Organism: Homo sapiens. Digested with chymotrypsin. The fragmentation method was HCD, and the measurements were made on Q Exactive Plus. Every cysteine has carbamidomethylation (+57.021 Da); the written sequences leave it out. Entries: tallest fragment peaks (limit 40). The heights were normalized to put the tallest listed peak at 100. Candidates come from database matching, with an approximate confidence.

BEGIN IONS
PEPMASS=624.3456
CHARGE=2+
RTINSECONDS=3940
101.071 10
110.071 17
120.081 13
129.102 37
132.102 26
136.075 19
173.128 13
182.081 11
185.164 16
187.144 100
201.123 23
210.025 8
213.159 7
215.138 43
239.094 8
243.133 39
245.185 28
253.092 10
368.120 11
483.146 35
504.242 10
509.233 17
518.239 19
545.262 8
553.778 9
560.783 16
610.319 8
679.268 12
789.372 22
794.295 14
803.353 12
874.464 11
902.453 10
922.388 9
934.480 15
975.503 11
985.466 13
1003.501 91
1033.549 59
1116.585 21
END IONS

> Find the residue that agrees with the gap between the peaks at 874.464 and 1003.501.
The gap amounts to 129.037; the matching residue is glutamate (E) at residue mass 129.043.

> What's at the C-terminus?
Leucine or isoleucine, symbol L/I.

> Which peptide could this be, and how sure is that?
TIVTRESSELL
Confidence in the match: 99%
Other possibilities: n/a

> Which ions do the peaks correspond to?
132.102: y1, 245.185: y2, 934.480: y8, 1033.549: y9, 215.138: b2, 874.464: b8, 1003.501: b9, 1116.585: b10, 187.144: a2, 975.503: a9, 173.128: internal-VT-CO, 185.164: internal-IV-CO, 201.123: internal-VT, 213.159: internal-IV, 243.133: internal-EL

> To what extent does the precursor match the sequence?
That is an error of -0.2 ppm, since the calculated m/z is 624.3457.

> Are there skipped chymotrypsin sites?
Missed cleavages: 1; C-terminal to L10.

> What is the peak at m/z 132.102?
m/z: 132.102 | Ion: y1 | Description: the last residue (L), charge 1+